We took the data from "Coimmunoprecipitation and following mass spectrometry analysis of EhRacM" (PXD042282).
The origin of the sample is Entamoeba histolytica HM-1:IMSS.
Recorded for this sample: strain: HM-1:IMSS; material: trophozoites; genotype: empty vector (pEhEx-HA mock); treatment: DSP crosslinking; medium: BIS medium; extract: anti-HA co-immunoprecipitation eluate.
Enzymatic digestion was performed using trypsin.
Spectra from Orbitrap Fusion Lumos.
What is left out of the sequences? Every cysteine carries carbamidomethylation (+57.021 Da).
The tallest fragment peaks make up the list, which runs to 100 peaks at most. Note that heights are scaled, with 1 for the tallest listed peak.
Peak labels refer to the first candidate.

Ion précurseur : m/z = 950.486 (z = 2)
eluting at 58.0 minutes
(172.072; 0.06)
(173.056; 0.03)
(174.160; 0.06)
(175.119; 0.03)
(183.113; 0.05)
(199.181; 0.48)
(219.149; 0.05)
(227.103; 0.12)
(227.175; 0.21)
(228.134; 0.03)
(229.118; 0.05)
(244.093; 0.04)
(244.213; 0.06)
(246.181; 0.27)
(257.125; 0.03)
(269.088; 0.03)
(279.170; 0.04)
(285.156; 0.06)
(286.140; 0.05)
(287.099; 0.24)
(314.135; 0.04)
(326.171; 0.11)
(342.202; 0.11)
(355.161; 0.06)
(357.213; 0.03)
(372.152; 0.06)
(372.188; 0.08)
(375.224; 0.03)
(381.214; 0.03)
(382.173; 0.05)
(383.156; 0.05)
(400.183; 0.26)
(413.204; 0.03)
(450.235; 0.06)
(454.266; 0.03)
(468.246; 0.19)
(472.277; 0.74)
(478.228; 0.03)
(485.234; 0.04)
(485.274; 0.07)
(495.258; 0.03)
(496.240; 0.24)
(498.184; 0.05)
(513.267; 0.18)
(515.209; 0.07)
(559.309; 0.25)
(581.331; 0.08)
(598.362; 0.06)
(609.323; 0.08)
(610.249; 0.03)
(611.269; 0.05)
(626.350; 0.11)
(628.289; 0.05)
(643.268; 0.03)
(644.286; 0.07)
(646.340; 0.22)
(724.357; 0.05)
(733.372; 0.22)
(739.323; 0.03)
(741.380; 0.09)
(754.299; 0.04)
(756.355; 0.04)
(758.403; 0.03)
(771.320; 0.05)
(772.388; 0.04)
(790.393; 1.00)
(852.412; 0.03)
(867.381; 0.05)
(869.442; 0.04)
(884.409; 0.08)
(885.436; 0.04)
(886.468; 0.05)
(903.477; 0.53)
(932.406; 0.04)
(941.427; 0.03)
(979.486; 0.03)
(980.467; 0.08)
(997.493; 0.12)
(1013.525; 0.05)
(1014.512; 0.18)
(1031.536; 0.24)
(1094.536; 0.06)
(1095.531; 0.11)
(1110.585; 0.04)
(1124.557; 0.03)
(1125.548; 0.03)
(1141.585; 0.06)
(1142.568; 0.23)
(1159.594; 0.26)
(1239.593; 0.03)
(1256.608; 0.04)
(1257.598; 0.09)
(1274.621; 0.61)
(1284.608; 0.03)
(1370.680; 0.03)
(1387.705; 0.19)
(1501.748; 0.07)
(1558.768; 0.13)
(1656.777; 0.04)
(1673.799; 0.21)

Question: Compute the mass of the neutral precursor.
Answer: 1898.957 Da, which is the difference m/z − 1.00728 multiplied by 2.

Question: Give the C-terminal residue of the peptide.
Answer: Residue: lysine (K).

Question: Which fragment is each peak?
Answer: 246.181 (y2+), 375.224 (y3+), 472.277 (y4+), 559.309 (y5+), 646.340 (y6+), 733.372 (y7+), 790.393 (y8+), 903.477 (y9+), 1031.536 (y10+), 1159.594 (y11+), 1274.621 (y12+), 1387.705 (y13+), 1501.748 (y14+), 1558.768 (y15+), 1673.799 (y16+), 227.175 (b2+), 342.202 (b3+), 513.267 (b5+), 626.350 (b6+), 741.380 (b7+), 869.442 (b8+), 997.493 (b9+), 1110.585 (b10+), 357.213 (y3-H2O+), 454.266 (y4-H2O+), 772.388 (y8-H2O+), 1013.525 (y10-H2O+), 1014.512 (y10-NH3+), 1141.585 (y11-H2O+), 1142.568 (y11-NH3+), 1256.608 (y12-H2O+), 1257.598 (y12-NH3+), 1370.680 (y13-NH3+), 1656.777 (y16-NH3+), 885.436 (y17-NH3++), 381.214 (b4-H2O+), 495.258 (b5-H2O+), 496.240 (b5-NH3+), 609.323 (b6-NH3+), 724.357 (b7-NH3+), 852.412 (b8-NH3+), 979.486 (b9-H2O+), 980.467 (b9-NH3+), 199.181 (a2+), 485.274 (a5+), 172.072 (internal GN), 173.056 (internal DG), 227.103 (internal PE), 228.134 (internal NL), 229.118 (internal LD), 244.093 (internal DQ), 257.125 (internal QQ), 285.156 (internal GNL), 286.140 (internal LDG), 287.099 (internal DGN), 314.135 (internal SPE), 326.171 (internal PEV), 372.152 (internal DQQ), 400.183 (internal LDGN), 413.204 (internal SPEV), 485.234 (internal LDQQ)

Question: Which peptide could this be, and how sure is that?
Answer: ILDGNLDQQLGSSSPEVK (99%)